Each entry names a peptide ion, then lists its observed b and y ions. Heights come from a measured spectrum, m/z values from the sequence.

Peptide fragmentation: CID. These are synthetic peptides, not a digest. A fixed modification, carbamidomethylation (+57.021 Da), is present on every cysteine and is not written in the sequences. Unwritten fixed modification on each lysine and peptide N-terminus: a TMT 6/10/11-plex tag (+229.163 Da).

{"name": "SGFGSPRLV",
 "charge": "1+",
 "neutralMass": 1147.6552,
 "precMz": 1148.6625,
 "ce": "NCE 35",
 "peakList": [[374.22, 6, "b2"], [484.32, 26, "y4"], [521.29, 25, "b3"], [571.36, 4, "y5"], [578.31, 31, "b4"], [628.38, 8, "y6"], [665.35, 99, "b5"], [762.40, 3, "b6"], [775.45, 8, "y7"], [832.47, 19, "y8"], [918.50, 100, "b7"], [1031.58, 42, "b8"]]}

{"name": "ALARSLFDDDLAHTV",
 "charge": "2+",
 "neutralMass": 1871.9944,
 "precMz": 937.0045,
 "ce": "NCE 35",
 "peakList": [[301.21, 2, "b1"], [356.19, 6, "y3"], [414.29, 2, "b2"], [427.23, 1, "y4"], [485.33, 2, "b3"], [540.31, 6, "y5"], [552.32, 11, "b8++"], [609.84, 7, "b9++"], [641.43, 4, "b4"], [655.34, 8, "y6"], [667.35, 34, "b10++"], [723.89, 20, "b11++"], [728.46, 2, "b5"], [759.41, 52, "b12++"], [770.37, 14, "y7"], [786.90, 2, "y14++"], [827.94, 100, "b13++"], [841.55, 10, "b6"], [878.46, 45, "b14++"], [885.39, 4, "y8"], [988.61, 8, "b7"], [1032.46, 2, "y9"], [1103.64, 45, "b8"], [1218.67, 31, "b9"], [1232.58, 2, "y11"], [1333.69, 30, "b10"], [1446.78, 10, "b11"], [1459.72, 1, "y13"], [1517.82, 38, "b12"], [1572.80, 1, "y14"]]}

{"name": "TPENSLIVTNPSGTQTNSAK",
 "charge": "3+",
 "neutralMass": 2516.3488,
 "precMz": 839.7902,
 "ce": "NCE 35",
 "peakList": [[331.22, 7, "b1"], [375.22, 4, "y5++"], [376.28, 36, "y1"], [428.27, 4, "b2"], [447.31, 18, "y2"], [489.77, 5, "y7++"], [534.34, 20, "y3"], [557.31, 4, "b3"], [610.33, 100, "y10++"], [648.39, 31, "y4"], [667.35, 25, "y11++"], [671.36, 5, "b4"], [717.87, 27, "y12++"], [749.44, 45, "y5"], [758.39, 29, "b5"], [767.41, 24, "y13++"], [823.95, 15, "y14++"], [871.47, 53, "b6"], [877.49, 22, "y6"], [880.49, 4, "y15++"], [978.54, 11, "y7"], [984.56, 67, "b7"], [1035.56, 31, "y8"], [1083.62, 49, "b8"], [1122.60, 7, "y9"], [1184.67, 27, "b9"], [1219.65, 71, "y10"], [1298.72, 58, "b10"], [1333.69, 11, "y11"], [1434.74, 5, "y12"]]}

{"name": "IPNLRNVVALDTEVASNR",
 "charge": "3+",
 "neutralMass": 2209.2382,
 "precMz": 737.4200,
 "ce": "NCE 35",
 "peakList": [[343.25, 42, "b1"], [376.19, 4, "y3"], [412.27, 15, "b5++"], [447.23, 10, "y4"], [469.29, 8, "b6++"], [518.83, 8, "b7++"], [546.30, 38, "y5"], [554.35, 19, "b3"], [568.36, 29, "b8++"], [603.88, 19, "b9++"], [660.42, 15, "b10++"], [667.43, 10, "b4"], [675.34, 8, "y6"], [717.94, 50, "b11++"], [768.46, 12, "b12++"], [772.41, 2, "y14++"], [776.39, 100, "y7"], [823.54, 6, "b5"], [828.96, 4, "y15++"], [832.98, 35, "b13++"], [882.51, 29, "b14++"], [891.42, 25, "y8"], [918.03, 12, "b15++"], [934.50, 98, "y17++"], [961.55, 6, "b16++"], [1004.50, 17, "y9"], [1018.57, 25, "b17++"], [1036.65, 2, "b7"], [1075.54, 25, "y10"], [1135.71, 2, "b8"], [1174.61, 12, "y11"], [1206.75, 4, "b9"], [1273.67, 6, "y12"], [1387.72, 8, "y13"]]}

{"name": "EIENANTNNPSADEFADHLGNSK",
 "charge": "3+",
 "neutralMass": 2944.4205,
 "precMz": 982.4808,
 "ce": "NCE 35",
 "peakList": [[359.21, 19, "b1"], [376.28, 22, "y1"], [442.76, 14, "y6++"], [463.31, 17, "y2"], [472.30, 10, "b2"], [500.27, 14, "y7++"], [535.79, 6, "y8++"], [577.35, 19, "y3"], [601.34, 22, "b3"], [609.33, 14, "y9++"], [634.37, 100, "y4"], [673.85, 33, "y10++"], [715.38, 33, "b4"], [731.36, 10, "y11++"], [747.46, 76, "y5"], [786.42, 21, "b5"], [810.40, 8, "y13++"], [858.92, 95, "y14++"], [884.52, 65, "y6"], [900.46, 40, "b6"], [915.94, 35, "y15++"], [972.97, 25, "y16++"], [999.54, 24, "y7"], [1001.51, 13, "b7"], [1023.49, 14, "y17++"], [1070.58, 44, "y8"], [1080.51, 14, "y18++"], [1099.99, 17, "b18++"], [1115.55, 44, "b8"], [1156.54, 25, "b19++"], [1173.05, 14, "y20++"], [1185.05, 14, "b20++"], [1217.65, 19, "y9"], [1229.60, 87, "b9"], [1237.57, 6, "y21++"], [1242.07, 8, "b21++"], [1285.58, 11, "b22++"], [1294.11, 19, "y22++"], [1326.65, 3, "b10"], [1346.69, 11, "y10"], [1413.68, 6, "b11"], [1461.72, 10, "y11"], [1484.72, 3, "b12"], [1532.75, 6, "y12"], [1599.74, 24, "b13"], [1619.79, 2, "y13"], [1716.84, 14, "y14"], [1728.79, 11, "b14"], [1946.89, 3, "b16"]]}

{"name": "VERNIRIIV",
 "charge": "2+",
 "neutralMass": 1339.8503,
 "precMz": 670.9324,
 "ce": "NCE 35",
 "peakList": [[231.17, 1, "y2"], [329.24, 10, "b1"], [364.72, 2, "b4++"], [421.26, 1, "b5++"], [442.30, 14, "y7++"], [458.28, 23, "b2"], [499.31, 36, "b6++"], [500.36, 32, "y4"], [555.85, 29, "b7++"], [612.39, 100, "b8++"], [613.44, 40, "y5"], [614.38, 11, "b3"], [727.48, 8, "y6"], [728.43, 9, "b4"], [841.51, 5, "b5"], [883.58, 18, "y7"], [997.61, 3, "b6"], [1012.63, 2, "y8"]]}

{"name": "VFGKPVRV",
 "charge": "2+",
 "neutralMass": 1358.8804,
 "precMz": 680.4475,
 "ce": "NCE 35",
 "peakList": [[274.19, 3, "y2"], [329.24, 26, "b1"], [414.29, 2, "y5++"], [442.80, 6, "y6++"], [445.80, 8, "b4++"], [470.31, 15, "y4"], [476.31, 10, "b2"], [494.32, 2, "b5++"], [516.33, 10, "y7++"], [533.33, 5, "b3"], [543.86, 12, "b6++"], [621.91, 100, "b7++"], [827.57, 3, "y5"], [884.59, 18, "y6"], [890.59, 15, "b4"], [1031.66, 57, "y7"], [1086.71, 5, "b6"]]}

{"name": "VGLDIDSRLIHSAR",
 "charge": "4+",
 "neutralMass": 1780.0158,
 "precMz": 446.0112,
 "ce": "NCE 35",
 "peakList": [[175.12, 3, "y1"], [235.63, 6, "y4++"], [246.16, 2, "y2"], [313.85, 76, "y8+++"], [329.24, 4, "b1"], [333.19, 24, "y3"], [348.71, 1, "y6++"], [352.20, 3, "y9+++"], [386.26, 13, "b2"], [389.89, 100, "y10+++"], [426.76, 6, "y7++"], [428.23, 23, "y11+++"], [470.25, 48, "y4"], [483.62, 12, "b11+++"], [484.94, 3, "y13+++"], [499.34, 18, "b3"], [512.63, 4, "b12+++"], [527.79, 84, "y9++"], [536.31, 2, "b13+++"], [543.31, 5, "b8++"], [583.33, 1, "y5"], [584.33, 22, "y10++"], [599.85, 18, "b9++"], [614.37, 67, "b4"], [641.85, 10, "y11++"], [656.40, 31, "b10++"], [727.46, 1, "b5"], [842.48, 13, "b6"]]}

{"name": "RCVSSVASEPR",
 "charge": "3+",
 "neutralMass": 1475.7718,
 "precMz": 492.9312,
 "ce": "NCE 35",
 "peakList": [[175.12, 5, "y1"], [272.17, 41, "y2"], [273.65, 7, "b2++"], [366.70, 1, "b4++"], [386.27, 1, "b1"], [401.21, 2, "y3"], [410.22, 4, "b5++"], [459.76, 6, "b6++"], [466.25, 1, "y9++"], [495.27, 2, "b7++"], [538.79, 13, "b8++"], [559.28, 5, "y5"], [603.31, 100, "b9++"], [651.84, 3, "b10++"], [658.35, 2, "y6"], [745.38, 1, "y7"]]}